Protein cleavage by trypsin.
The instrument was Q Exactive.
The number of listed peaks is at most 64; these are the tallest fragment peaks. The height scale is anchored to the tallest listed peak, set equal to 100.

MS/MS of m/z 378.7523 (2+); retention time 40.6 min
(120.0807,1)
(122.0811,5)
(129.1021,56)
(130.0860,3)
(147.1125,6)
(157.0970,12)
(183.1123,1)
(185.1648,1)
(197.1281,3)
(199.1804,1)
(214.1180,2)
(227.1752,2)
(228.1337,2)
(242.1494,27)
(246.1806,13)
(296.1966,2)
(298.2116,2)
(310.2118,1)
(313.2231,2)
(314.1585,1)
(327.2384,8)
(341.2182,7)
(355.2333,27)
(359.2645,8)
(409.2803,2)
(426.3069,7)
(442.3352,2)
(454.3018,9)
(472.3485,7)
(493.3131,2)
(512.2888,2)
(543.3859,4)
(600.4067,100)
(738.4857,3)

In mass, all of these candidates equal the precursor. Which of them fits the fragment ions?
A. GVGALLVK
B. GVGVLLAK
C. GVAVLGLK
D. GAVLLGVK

Which one? A, GVGALLVK. Matches among the b and y ions: 8 for A, 5 for B, 4 for C and 5 for D.

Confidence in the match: almost certain
Explained peaks: 147.1125 y1 +K, 246.1806 y2 +V, 359.2645 y3 +L, 472.3485 y4 +L, 543.3859 y5 +A, 600.4067 y6 +G, 157.0970 b2 +GV, 214.1180 b3 +G, 130.0860 y1-NH3, 493.3131 b6-H2O, 129.1021 a2, 199.1804 internal-LL-CO, 227.1752 internal-LL, 228.1337 internal-VGA, 242.1494 internal-GAL, 298.2116 internal-ALL, 341.2182 internal-VGAL, 355.2333 internal-GALL